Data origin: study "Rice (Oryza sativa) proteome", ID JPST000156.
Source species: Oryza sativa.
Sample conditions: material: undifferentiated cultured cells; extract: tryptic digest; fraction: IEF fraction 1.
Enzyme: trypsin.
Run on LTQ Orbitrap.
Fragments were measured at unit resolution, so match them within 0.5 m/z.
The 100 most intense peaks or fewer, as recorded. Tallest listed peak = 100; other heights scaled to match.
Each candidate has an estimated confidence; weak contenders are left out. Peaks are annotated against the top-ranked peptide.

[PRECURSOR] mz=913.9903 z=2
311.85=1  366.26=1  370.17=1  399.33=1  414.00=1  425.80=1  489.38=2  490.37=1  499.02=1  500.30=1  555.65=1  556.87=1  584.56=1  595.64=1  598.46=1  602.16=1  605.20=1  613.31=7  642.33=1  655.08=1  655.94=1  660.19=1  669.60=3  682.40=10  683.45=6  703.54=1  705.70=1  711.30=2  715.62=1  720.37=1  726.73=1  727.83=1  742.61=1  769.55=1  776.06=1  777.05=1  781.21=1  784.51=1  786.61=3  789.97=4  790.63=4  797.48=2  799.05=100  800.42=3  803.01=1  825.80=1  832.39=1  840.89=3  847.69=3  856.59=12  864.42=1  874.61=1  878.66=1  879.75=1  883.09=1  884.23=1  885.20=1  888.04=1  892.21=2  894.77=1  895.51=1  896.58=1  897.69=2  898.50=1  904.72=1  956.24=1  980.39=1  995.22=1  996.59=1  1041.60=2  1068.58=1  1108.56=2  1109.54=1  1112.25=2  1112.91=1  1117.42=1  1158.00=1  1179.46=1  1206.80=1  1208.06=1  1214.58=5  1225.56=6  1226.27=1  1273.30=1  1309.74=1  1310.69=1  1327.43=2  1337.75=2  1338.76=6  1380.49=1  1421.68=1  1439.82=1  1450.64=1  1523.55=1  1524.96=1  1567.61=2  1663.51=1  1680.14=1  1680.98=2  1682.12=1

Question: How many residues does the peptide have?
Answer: 16 residues in total.

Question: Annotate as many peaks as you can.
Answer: 786.61 [y7+], 1214.58 [y11+], 799.05 [y14++ +LRL], 856.59 [y15++ +D], 613.31 [b5+], 797.48 [b7+ +PS], 1041.60 [b9+ +DE], 1225.56 [b11+ +AL], 1338.76 [b12+ +L], 1567.61 [b14+ +TQ], 840.89 [b15++ +I], 789.97 [y14-H2O++], 847.69 [y15-H2O++], 682.40 [a6+]

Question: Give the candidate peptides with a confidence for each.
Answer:
#1 DDLRLPSDEALLTQIK (confidence 99%)

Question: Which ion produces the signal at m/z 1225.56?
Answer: That peak, m/z 1225.56, is b11+: the first 11 residues (DDLRLPSDEAL), charge 1+.

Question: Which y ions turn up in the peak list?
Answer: y7, y11, y14 and y15.

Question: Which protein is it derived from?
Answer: Translation initiation factor 5A C-terminal domain-containing protein (OsJ_12660, B9F5T2), residues 443 to 458; it is shared, with other genes numbering 2.

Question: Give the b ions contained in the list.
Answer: b5, b7, b9, b11, b12, b14 and b15.